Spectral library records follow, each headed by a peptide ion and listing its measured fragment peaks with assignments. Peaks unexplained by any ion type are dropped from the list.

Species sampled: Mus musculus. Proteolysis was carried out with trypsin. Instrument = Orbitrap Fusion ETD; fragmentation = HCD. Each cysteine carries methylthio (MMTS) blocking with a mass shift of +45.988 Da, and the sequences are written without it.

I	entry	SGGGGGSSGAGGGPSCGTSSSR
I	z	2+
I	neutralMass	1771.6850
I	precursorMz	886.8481
[1457.5769,7%] y_17
[1400.5582,13%] y_16
[1313.5266,38%] y_15
[1226.4935,55%] y_14
[1169.4703,31%] y_13
[1098.4332,100%] y_12
[1080.4253,5%] y_12-18
[1041.4122,37%] y_11
[984.3901,35%] y_10
[927.3687,44%] y_9
[877.8510,7%] prec-18(2+)
[830.3182,6%] y_8
[828.3245,5%] b_13-18
[771.3015,4%] b_12-18
[743.2852,17%] y_7
[675.2726,4%] b_10
[657.2613,11%] y_15(2+)
[594.2856,20%] y_6
[586.2242,7%] b_9-18
[537.2657,5%] y_5
[529.2014,5%] b_8-18
[460.1792,4%] b_7
[442.1696,10%] b_7-18
[436.2163,13%] y_4
[355.1370,12%] b_6-18
[349.1833,6%] y_3
[298.1156,6%] b_5-18
[262.1509,6%] y_2
[175.1188,7%] y_1
Probability: 0.99

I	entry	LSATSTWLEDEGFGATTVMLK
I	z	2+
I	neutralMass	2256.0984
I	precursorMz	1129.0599
[1696.8300,39%] y_15
[1510.7515,81%] y_14
[1397.6656,100%] y_13
[1380.6375,16%] y_13-17
[1379.6599,16%] y_13-18
[1268.6251,66%] y_12
[1153.5945,42%] y_11
[1024.5538,72%] y_10
[967.5312,23%] y_9
[820.4629,61%] y_8
[763.4357,16%] y_7
[729.3586,33%] b_7-18
[692.4052,32%] y_6
[591.3554,28%] y_5
[543.2781,23%] b_6-18
[490.3081,24%] y_4
[391.2383,53%] y_3
[373.2086,24%] b_4
[260.1970,25%] y_2
[254.1503,22%] b_3-18
[201.1237,16%] b_2
[159.0916,18%] imm. W
[147.1126,19%] y_1
[120.0806,18%] imm. F
Probability: 0.99